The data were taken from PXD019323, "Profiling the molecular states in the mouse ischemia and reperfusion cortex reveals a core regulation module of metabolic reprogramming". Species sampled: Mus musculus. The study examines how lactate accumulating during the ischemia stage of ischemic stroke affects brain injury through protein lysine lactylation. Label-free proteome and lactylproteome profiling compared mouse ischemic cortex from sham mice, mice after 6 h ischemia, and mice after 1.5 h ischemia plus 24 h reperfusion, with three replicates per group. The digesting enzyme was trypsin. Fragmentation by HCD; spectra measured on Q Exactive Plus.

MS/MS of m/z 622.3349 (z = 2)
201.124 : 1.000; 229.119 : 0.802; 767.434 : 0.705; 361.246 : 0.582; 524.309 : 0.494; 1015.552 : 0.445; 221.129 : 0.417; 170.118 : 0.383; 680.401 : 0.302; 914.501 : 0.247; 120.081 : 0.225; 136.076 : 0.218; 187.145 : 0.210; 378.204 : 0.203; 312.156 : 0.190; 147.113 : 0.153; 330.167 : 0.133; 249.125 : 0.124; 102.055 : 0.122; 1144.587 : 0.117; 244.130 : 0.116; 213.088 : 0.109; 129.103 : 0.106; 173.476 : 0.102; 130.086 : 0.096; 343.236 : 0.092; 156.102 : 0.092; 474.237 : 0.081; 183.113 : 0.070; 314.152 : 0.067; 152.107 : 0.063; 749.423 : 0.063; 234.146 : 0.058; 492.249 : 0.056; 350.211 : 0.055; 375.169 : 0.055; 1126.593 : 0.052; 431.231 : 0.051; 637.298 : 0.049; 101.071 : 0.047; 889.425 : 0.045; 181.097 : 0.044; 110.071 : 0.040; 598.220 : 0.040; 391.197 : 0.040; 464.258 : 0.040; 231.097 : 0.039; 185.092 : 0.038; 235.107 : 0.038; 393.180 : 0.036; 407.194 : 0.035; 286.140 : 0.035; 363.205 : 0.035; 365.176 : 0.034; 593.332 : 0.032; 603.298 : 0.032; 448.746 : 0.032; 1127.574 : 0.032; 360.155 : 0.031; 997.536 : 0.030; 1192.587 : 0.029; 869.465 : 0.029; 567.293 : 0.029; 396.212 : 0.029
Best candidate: VETFSGVYK[+86.0368]K
Chance of being right: 0.90
Not ruled out: none
Mods: hydroxyisobutyrylation on K9
Theoretical neutral mass: 1242.6496 Da
Matched intensity: 79%
Backbone bonds with an ion: 8 of 9
Assigned peaks:
m/z 201.124: a2
m/z 229.119: b2
m/z 767.434: y6
m/z 361.246: y2
m/z 524.309: y3
m/z 1015.552: y8
m/z 221.129: internal TF-CO
m/z 680.401: y5
m/z 914.501: y7
m/z 120.081: immonium F
m/z 136.076: immonium Y
m/z 378.204: internal YK[+86.0368]
m/z 312.156: b3-H2O
m/z 147.113: y1
m/z 330.167: b3
m/z 249.125: internal TF
m/z 102.055: immonium E
m/z 1144.587: y9
m/z 244.130: internal SGV
m/z 213.088: internal ET-H2O
m/z 129.103: y1-H2O
m/z 130.086: y1-NH3
m/z 343.236: y2-H2O
m/z 749.423: y6-H2O
m/z 350.211: internal YK[+86.0368]-CO
m/z 391.197: internal FSGV
m/z 231.097: internal ET
m/z 235.107: internal FS
m/z 393.180: internal TFSG
m/z 407.194: internal SGVY
m/z 448.746: y7-H2O^2+
m/z 1127.574: y9-NH3
m/z 997.536: y8-H2O